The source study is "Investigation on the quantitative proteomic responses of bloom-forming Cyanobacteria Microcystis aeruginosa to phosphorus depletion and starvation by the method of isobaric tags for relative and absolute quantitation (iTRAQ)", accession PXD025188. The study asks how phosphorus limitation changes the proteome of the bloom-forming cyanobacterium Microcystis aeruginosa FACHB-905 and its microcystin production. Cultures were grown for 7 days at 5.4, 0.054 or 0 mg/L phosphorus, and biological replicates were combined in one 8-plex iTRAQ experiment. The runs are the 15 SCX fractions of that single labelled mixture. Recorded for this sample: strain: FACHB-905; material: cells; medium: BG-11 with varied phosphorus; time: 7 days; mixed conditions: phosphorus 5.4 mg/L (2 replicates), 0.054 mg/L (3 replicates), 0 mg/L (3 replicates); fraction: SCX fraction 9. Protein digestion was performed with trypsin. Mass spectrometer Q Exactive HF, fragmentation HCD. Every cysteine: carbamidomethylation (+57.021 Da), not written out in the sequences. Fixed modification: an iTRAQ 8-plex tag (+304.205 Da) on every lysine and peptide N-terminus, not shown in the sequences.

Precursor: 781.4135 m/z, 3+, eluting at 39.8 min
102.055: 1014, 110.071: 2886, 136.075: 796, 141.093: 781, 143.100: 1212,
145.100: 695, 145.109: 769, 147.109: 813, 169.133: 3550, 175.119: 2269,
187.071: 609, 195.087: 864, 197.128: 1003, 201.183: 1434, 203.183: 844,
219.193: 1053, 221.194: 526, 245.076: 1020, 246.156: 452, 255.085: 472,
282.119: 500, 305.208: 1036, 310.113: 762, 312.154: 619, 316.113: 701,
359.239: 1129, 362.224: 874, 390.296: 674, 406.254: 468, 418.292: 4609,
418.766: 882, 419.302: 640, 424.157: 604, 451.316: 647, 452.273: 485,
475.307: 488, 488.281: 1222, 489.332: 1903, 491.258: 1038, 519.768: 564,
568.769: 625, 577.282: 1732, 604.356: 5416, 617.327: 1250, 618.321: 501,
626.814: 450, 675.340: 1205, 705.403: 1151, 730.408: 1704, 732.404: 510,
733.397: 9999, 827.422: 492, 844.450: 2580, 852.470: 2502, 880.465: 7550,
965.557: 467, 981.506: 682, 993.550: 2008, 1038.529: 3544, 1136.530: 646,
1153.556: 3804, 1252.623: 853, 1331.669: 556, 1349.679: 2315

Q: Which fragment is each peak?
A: b4 = 733.40; b5 = 880.47; b3 = 604.36; b1 = 418.29; y10 = 1153.56; int(PV-CO) = 169.13; y9 = 1038.53; imm H = 110.07; y7 = 844.45; a5 = 852.47; y12 = 1349.68; y1 = 175.12; b6 = 993.55; b2 = 489.33; y10²⁺ = 577.28; y6 = 730.41; y5 = 617.33; y4 = 488.28; y12²⁺ = 675.34; a4 = 705.40; y3 = 359.24; y8²⁺ = 491.26; int(DE) = 245.08; imm E = 102.06; int(PV) = 197.13; int(GH) = 195.09; y11 = 1252.62; int(N[Deamidated]GH) = 310.11; int(ADE) = 316.11; y8 = 981.51; a1 = 390.30; y10-NH3 = 1136.53; y10-NH3²⁺ = 568.77; int(PVN[Deamidated]) = 312.15; int(AD) = 187.07; int(N[Deamidated]GHN) = 424.16; y9²⁺ = 519.77; y12-H2O = 1331.67; y7-NH3 = 827.42; a6 = 965.56; y2 = 246.16; y11²⁺ = 626.81

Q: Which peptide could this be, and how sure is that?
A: LADEFIPVN[Deamidated]GHNLEELAR (very high, 99%)

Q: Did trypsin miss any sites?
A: No missed cleavages.

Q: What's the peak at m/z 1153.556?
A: At m/z 1153.556 the ion is y10, which denotes the last 10 residues (NGHNLEELAR), charge 1+.

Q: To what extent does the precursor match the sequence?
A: The deviation from the calculated m/z of 781.4146 is -1.5 ppm.

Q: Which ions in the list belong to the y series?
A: y1, y2, y3, y4, y5, y6, y7, y8, y9, y10, y11 and y12.